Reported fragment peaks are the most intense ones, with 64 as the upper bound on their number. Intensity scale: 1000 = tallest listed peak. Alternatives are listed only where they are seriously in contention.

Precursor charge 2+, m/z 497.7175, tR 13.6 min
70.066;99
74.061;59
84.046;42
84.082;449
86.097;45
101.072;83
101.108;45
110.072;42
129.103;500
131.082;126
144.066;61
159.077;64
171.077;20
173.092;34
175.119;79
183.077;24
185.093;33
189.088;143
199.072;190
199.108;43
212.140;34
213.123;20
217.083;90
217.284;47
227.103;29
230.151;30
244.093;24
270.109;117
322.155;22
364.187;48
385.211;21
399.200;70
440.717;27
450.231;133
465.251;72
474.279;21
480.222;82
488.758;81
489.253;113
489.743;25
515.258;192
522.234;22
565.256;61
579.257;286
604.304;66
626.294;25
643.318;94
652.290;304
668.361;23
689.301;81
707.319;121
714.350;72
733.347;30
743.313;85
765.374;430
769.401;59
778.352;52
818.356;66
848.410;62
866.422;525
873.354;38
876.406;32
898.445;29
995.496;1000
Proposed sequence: DTAQGAEM(+15.99)R
Conf.: 99%
Elemental formula: C37H63N13O17S; Monoisotopic mass: 993.4186 Da; Intensity explained: 25%; Bond coverage: 6 of 8; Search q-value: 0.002; Protein: Bis(monoacylglycero)phosphate synthase CLN5 (CLN5, O75503); Residues: 6-14; Taxon: Homo sapiens; Measured neutral mass: 993.420 Da
Explained peaks:
74.061,immonium T
84.046,immonium E-H2O
101.072,immonium Q
175.119,y1
189.088,a2
199.072,b2-H2O
217.083,b2
270.109,b3-H2O
322.155,y2
515.258,y5-CH4SO
522.234,y4
579.257,y5
643.318,y6-CH4SO
689.301,y6-H2O
707.319,y6
714.350,y7-CH4SO
778.352,y7

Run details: Organism: Homo sapiens. Sample details: extract: MHC class I immunoprecipitated peptides. The spectra come from peptides that were not subjected to protease digestion. The measurements were made on orbitrap.